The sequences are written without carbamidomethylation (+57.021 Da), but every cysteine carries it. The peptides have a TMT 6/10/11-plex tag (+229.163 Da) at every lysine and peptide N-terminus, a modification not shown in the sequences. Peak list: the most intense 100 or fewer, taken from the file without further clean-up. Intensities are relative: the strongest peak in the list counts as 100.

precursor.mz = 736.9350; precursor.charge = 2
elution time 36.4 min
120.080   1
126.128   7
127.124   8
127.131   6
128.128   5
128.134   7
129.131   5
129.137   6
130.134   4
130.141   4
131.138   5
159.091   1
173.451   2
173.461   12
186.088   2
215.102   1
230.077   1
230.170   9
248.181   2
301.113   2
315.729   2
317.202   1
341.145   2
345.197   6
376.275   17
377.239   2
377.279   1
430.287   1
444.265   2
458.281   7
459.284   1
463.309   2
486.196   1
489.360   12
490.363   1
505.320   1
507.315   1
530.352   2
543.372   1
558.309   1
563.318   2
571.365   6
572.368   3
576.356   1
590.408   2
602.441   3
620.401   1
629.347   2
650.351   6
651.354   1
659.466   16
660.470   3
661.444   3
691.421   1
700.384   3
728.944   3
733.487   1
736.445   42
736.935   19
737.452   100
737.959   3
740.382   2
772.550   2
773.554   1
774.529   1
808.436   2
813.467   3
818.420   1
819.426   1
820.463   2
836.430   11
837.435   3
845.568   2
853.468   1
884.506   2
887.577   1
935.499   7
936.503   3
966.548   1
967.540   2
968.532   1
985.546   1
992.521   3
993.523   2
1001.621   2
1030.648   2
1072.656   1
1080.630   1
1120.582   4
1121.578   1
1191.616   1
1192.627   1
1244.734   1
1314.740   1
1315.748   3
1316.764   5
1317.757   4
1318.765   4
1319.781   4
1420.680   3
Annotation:
376.275,y1
507.315,y2
620.401,y3
733.487,y4
317.202,b1
740.382,b4
853.468,b5
966.548,b6
736.935,prec++
120.080,immonium F
230.170,tag ion
126.128,reporter
127.124,reporter
127.131,reporter
128.128,reporter
128.134,reporter
129.131,reporter
129.137,reporter
130.134,reporter
130.141,reporter
131.138,reporter
377.279,y1 13C
ID: SFFQ(+0.98)LLMK
Confidence in the match: tentative
Observed mass: 1471.855 Da

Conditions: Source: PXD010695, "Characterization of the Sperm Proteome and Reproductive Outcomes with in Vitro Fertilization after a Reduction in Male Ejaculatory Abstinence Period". Species sampled: Homo sapiens. The digest was prepared with trypsin. Fragmentation by HCD; spectra measured on Orbitrap Fusion.